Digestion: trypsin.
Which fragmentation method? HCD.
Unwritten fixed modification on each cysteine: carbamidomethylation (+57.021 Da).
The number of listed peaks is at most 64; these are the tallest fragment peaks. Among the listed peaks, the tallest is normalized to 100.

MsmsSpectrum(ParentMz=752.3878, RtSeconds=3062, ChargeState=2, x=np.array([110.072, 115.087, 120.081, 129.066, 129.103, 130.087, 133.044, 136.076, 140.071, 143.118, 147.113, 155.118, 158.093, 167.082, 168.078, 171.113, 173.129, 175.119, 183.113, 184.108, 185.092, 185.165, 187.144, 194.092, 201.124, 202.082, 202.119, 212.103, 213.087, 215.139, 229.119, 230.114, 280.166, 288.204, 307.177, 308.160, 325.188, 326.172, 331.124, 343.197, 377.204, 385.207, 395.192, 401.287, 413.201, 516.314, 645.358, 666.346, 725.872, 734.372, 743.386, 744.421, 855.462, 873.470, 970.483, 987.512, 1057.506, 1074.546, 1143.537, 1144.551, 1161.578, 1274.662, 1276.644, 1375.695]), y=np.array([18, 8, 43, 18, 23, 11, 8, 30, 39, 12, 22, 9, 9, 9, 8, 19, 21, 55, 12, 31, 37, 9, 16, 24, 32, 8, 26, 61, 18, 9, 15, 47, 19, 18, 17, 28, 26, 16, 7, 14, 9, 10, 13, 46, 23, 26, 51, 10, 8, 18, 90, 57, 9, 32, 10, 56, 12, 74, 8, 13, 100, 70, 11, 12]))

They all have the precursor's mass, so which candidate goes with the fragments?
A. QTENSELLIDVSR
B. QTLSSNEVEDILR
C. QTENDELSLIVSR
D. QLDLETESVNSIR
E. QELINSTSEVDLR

B

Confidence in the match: secure, 99%
Fragment assignments: 158.093: y1-NH3 | 173.129: int LS-CO | 175.119: y1 | 183.113: int LS-H2O | 187.144: int TL-CO | 201.124: int LS | 202.082: int SN | 202.119: a2 | 212.103: b2-H2O | 213.087: b2-NH3 | 215.139: int TL | 229.119: int EV | 230.114: b2 | 288.204: y2 | 325.188: b3-H2O | 326.172: b3-NH3 | 331.124: int SNE | 343.197: b3 | 401.287: y3 | 413.201: b4-NH3 | 516.314: y4 | 645.358: y5 | 743.386: p-H2O²⁺ | 744.421: y6 | 855.462: y7-H2O | 873.470: y7 | 970.483: y8-NH3 | 987.512: y8 | 1074.546: y9 | 1144.551: y10-NH3 | 1161.578: y10 | 1274.662: y11 | 1375.695: y12